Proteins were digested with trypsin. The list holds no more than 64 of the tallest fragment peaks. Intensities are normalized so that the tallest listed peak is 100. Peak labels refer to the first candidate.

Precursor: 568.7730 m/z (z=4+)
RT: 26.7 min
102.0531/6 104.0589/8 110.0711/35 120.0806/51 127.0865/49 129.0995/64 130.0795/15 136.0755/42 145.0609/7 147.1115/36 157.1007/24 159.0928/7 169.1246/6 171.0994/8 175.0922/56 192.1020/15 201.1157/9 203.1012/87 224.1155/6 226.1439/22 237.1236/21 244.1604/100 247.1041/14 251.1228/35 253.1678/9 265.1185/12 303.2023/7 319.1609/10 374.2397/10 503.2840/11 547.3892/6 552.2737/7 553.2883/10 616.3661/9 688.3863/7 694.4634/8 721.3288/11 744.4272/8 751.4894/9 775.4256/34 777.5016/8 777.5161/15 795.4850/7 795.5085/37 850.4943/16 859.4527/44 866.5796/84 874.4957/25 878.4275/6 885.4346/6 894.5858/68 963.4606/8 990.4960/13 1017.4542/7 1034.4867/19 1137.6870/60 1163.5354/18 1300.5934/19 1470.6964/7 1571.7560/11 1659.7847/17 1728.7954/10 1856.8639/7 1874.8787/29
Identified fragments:
110.0711 immonium H
147.1115 y1
175.0922 a2
319.1609 y3
721.3288 y6
963.4606 y8
1034.4867 y9
1163.5354 y10
1300.5934 y11
1470.6964 y13
1571.7560 y14
Plausible peptides:
#1 AMVPSGASTGIHEALEMRDGDK [90%]
Molecular formula: C93H154N28O34S2
Matched intensity: 16%
Bond coverage: 9 of 21
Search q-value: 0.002